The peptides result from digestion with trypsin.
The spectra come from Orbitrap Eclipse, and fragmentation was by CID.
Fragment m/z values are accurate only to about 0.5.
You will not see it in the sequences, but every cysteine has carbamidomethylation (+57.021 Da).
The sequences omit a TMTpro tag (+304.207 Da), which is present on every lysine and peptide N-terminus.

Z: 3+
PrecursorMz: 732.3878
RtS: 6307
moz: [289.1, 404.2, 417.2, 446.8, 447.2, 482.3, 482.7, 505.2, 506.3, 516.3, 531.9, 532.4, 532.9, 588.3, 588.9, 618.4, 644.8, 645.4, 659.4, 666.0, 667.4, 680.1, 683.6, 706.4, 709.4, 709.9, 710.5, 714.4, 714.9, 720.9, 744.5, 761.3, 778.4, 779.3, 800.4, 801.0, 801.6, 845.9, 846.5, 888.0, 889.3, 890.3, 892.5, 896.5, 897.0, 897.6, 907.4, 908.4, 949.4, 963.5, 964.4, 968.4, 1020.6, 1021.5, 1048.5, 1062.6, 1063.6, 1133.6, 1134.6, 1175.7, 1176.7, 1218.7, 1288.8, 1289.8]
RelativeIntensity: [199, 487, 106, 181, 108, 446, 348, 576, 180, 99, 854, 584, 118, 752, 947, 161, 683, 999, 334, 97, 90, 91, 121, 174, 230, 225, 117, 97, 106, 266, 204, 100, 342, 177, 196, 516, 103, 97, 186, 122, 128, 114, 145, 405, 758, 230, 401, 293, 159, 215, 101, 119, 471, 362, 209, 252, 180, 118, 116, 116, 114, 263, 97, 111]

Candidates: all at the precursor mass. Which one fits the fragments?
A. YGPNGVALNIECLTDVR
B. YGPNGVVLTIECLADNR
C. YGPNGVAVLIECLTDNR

C, sequence YGPNGVAVLIECLTDNR. The counts of b and y ions that match are 3 for A, 4 for B and 13 for C.

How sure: 0.99
Assigned peaks: 289.1 -> y2 | 404.2 -> y3 | 505.2 -> y4 | 506.3 -> y4 M+1 | 531.9 -> b8^2+ | 588.3 -> b9^2+ | 618.4 -> y5 | 644.8 -> b10^2+ | 709.4 -> b11^2+ | 761.3 -> y6-17 | 778.4 -> y6 | 779.3 -> y6 M+1 | 846.5 -> b13^2+ | 889.3 -> y7-18 | 892.5 -> b6 | 896.5 -> b14^2+ | 907.4 -> y7 | 908.4 -> y7 M+1 | 963.5 -> b7 | 964.4 -> b7 M+1 | 1020.6 -> y8 | 1021.5 -> y8 M+1 | 1062.6 -> b8 | 1063.6 -> b8 M+1 | 1133.6 -> y9 | 1175.7 -> b9 | 1288.8 -> b10